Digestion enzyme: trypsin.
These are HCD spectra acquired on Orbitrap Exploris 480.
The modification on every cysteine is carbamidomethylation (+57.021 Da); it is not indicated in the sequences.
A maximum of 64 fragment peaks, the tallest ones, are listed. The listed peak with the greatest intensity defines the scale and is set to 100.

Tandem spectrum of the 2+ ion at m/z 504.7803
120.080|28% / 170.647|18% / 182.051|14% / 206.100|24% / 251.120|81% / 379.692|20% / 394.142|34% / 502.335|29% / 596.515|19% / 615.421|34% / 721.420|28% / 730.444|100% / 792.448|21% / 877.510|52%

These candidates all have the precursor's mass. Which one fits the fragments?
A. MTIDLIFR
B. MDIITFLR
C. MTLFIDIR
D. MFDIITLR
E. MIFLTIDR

Select D (MFDIITLR). For the b and y ions, the match counts are 1 for A, 1 for B, 1 for C, 5 for D and 1 for E.

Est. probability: 99%
Fragment ions:
  502.335 y4
  615.421 y5
  730.444 y6
  877.510 y7
  394.142 b3
  251.120 a2
  120.080 imm. F